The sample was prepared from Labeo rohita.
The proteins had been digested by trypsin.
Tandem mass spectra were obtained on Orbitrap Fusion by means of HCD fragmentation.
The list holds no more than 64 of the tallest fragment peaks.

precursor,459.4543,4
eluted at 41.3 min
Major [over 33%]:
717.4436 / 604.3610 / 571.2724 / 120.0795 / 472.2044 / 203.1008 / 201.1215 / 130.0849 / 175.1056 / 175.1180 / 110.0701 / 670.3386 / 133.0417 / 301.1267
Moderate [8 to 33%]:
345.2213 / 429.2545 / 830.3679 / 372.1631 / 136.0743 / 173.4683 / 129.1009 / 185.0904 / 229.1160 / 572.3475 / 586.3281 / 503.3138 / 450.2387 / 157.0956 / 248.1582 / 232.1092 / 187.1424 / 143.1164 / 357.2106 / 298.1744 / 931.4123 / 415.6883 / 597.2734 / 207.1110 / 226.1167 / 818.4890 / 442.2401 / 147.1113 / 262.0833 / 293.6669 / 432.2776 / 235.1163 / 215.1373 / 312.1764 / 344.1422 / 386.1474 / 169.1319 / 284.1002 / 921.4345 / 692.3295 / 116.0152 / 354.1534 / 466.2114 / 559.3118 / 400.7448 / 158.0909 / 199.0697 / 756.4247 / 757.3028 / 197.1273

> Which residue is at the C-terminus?
Arginine, written R.

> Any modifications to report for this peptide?
Yes. To be listed: carbamidomethylation on C6, carbamidomethylation on C9 and carbamidomethylation on C12.

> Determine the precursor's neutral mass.
1833.788 Da = 4 × (m/z − 1.00728).

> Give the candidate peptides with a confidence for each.
AYHPQC[Carbamidomethyl]FTC[Carbamidomethyl]VVC[Carbamidomethyl]HR
Reliability: confident

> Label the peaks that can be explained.
571.2724  y4
120.0795  imm. F
472.2044  y3
175.1180  y1
110.0701  imm. H
670.3386  y5
133.0417  imm. C(cam)
830.3679  y6
372.1631  b3
136.0743  imm. Y
931.4123  y7
415.6883  y6++
597.2734  b5
207.1110  a2
312.1764  y2
386.1474  int PQC[Carbamidomethyl]
354.1534  b3-H2O
466.2114  y7++
158.0909  y1-NH3
757.3028  b6